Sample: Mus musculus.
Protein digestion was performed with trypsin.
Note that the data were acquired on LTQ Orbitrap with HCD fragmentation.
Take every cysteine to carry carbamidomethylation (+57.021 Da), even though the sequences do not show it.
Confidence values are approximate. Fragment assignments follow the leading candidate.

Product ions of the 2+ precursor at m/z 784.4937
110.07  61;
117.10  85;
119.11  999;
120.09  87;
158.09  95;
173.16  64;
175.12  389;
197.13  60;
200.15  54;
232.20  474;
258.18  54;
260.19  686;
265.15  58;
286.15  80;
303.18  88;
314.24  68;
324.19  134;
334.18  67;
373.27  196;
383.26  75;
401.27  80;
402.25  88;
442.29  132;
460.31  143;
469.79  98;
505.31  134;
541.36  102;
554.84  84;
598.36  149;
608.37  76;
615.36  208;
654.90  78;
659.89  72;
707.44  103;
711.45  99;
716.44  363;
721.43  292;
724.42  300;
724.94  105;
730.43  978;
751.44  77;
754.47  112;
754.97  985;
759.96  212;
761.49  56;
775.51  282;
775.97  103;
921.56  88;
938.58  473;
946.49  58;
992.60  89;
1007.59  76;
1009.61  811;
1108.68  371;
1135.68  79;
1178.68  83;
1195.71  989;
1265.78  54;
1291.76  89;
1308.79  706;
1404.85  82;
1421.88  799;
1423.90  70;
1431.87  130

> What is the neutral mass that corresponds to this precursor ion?
The calculation (m/z − 1.00728) × 2 returns 1566.973 Da.

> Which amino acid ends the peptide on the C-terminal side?
Residue: arginine (R).

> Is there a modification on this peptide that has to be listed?
Yes, record a deuterated dimethyl label on the N-terminus and a deuterated dimethyl label on K8.

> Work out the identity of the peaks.
m/z 175.12: y1 +R
m/z 303.18: y3 +GA
m/z 402.25: y4 +V
m/z 615.36: y6 +NV
m/z 775.51: y7 +K[Dimethyl:2H(4)]
m/z 938.58: y8 +Y
m/z 469.79: y8²⁺
m/z 1009.61: y9 +A
m/z 505.31: y9²⁺
m/z 1108.68: y10 +V
m/z 554.84: y10²⁺
m/z 1195.71: y11 +S
m/z 598.36: y11²⁺
m/z 1308.79: y12 +L
m/z 654.90: y12²⁺
m/z 1421.88: y13 +L
m/z 711.45: y13²⁺
m/z 260.19: b2 +[Dimethyl:2H(4)]-NL
m/z 373.27: b3 +L
m/z 460.31: b4 +S
m/z 158.09: y1-NH3
m/z 286.15: y3-NH3
m/z 921.56: y8-NH3
m/z 992.60: y9-NH3
m/z 1178.68: y11-NH3
m/z 1291.76: y12-NH3
m/z 1404.85: y13-NH3
m/z 442.29: b4-H2O
m/z 541.36: b5-H2O
m/z 119.11: a1
m/z 232.20: a2
m/z 775.97: parent-NH3²⁺
m/z 334.18: internal VAY

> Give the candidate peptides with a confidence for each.
[Dimethyl:2H(4)]-NLLSVAYK[Dimethyl:2H(4)]NVVGAR (fairly high)

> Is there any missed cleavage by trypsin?
It has none.